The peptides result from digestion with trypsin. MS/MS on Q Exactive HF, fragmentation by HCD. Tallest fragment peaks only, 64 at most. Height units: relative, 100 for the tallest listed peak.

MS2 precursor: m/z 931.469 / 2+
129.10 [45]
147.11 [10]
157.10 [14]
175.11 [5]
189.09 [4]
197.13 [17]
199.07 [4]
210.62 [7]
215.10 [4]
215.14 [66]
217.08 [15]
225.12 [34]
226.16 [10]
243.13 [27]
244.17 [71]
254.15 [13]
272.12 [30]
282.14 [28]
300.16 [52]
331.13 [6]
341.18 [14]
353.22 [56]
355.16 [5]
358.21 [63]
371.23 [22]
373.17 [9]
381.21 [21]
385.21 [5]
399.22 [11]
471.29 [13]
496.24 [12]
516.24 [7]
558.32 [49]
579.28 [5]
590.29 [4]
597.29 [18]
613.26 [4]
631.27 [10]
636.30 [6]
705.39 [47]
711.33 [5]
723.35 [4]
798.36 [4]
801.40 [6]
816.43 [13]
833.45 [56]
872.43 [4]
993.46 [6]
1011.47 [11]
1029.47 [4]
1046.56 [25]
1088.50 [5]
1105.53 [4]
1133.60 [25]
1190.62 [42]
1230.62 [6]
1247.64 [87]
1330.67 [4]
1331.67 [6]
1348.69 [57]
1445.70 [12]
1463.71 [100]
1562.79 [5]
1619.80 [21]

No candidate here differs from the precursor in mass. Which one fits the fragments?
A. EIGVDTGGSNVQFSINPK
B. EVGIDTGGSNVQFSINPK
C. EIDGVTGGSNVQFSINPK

Answer: A

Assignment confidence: 99%
Ions assigned: y1-H2O = 129.10, y1 = 147.11, internal GV = 157.10, internal DT-CO = 189.09, internal DT-H2O = 199.07, internal VD = 215.10, a2 = 215.14, internal DT = 217.08, b2-H2O = 225.12, y2-H2O = 226.16, b2 = 243.13, y2 = 244.17, internal GVD = 272.12, b3-H2O = 282.14, b3 = 300.16, internal DTGG = 331.13, y3-NH3 = 341.18, y3 = 358.21, a4 = 371.23, internal GVDT = 373.17, b4-H2O = 381.21, internal IGVD = 385.21, b4 = 399.22, y4 = 471.29, b5-H2O = 496.24, y5 = 558.32, b6-H2O = 597.29, y6 = 705.39, b8-H2O = 711.33, y14-H2O++ = 723.35, b9-H2O = 798.36, y16-H2O++ = 801.40, y7-NH3 = 816.43, y7 = 833.45, b11-H2O = 1011.47, y9 = 1046.56, y10 = 1133.60, y11 = 1190.62, y12-NH3 = 1230.62, y12 = 1247.64, y13-H2O = 1330.67, y13-NH3 = 1331.67, y13 = 1348.69, y14-H2O = 1445.70, y14 = 1463.71, y15 = 1562.79, y16 = 1619.80